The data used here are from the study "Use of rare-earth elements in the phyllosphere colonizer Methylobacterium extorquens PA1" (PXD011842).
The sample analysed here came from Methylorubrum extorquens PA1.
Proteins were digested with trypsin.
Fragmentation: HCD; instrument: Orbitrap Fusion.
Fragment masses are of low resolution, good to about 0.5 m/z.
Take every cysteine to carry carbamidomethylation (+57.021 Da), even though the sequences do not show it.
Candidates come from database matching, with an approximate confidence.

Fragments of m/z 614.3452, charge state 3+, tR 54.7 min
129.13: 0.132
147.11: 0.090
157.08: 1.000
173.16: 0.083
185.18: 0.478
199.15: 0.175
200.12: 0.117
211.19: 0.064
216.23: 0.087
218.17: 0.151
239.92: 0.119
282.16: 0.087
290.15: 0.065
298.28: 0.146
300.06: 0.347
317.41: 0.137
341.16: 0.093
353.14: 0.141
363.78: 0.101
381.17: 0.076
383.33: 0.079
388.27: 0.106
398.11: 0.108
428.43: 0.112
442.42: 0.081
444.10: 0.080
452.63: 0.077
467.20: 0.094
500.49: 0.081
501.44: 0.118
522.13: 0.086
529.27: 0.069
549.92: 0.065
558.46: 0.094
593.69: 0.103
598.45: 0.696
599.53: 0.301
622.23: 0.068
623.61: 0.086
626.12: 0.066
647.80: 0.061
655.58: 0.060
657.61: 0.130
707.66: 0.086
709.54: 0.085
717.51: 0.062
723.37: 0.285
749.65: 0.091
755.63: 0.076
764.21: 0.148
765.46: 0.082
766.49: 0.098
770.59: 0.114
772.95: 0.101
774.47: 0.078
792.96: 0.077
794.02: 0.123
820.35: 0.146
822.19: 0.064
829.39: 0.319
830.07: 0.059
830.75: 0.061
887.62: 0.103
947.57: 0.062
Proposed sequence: AILVKTDVNCEPLAVAK
P(correct): 0.99
PTMs: only the fixed ones; Chemical formula: C81H141N21O25S; Cleavages seen: 9 of 16; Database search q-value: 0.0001
Annotated peaks:
147.11,y1+
218.17,y2+
317.41,y3+
388.27,y4+
501.44,y5+
598.45,y6+
300.06,y6++
887.62,y8+
829.39,y15++
185.18,b2+
298.28,b3+
622.23,b11++
129.13,y1-H2O+
157.08,a2+
599.53,y6+ isotope